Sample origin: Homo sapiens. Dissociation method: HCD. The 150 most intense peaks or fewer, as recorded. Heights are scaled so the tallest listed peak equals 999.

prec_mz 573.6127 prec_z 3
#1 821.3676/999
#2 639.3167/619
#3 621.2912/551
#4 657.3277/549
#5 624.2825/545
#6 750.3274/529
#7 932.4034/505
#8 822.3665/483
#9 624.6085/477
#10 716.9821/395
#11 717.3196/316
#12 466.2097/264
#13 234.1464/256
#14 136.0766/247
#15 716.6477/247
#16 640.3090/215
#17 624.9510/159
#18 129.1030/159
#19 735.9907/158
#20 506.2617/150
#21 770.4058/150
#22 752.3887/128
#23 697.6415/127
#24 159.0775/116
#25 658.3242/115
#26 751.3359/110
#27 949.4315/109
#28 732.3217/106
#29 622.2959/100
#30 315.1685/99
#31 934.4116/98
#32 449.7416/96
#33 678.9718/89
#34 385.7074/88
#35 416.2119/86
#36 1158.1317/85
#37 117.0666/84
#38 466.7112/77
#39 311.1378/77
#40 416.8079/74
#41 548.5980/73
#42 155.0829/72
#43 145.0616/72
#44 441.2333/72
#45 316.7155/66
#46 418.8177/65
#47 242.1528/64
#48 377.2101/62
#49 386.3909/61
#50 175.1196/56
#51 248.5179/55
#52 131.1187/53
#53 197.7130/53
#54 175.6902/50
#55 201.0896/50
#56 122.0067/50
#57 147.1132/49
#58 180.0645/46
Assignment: WKTPGSLQAEDSNASK - probable, 90%
Backbone bonds with an ion: 8 of 15
Protein: Prickle-like protein 4 (PRICKLE4, Q2TBC4)
Position in protein: 323-338
Neutral mass: 1717.816 Da
Marked peaks:
- 117.0666: GS-CO internal
- 129.1030: y1-H2O
- 145.0616: GS internal
- 147.1132: y1
- 155.0829: PG internal
- 159.0775: AS internal
- 201.0896: AE internal
- 234.1464: y2
- 242.1528: LQ internal
- 385.7074: b7++
- 441.2333: b8-NH3++
- 449.7416: b8++
- 466.2097: y9-H2O++
- 466.7112: y9-H2O++ 13C
- 506.2617: y5
- 621.2912: y6
- 622.2959: y6 13C
- 639.3167: b6-H2O
- 640.3090: b6-NH3
- 657.3277: b6
- 732.3217: y7-H2O
- 750.3274: y7
- 751.3359: y7 13C
- 770.4058: b7
- 821.3676: y8
- 822.3665: y8 13C
- 932.4034: y9-NH3
- 949.4315: y9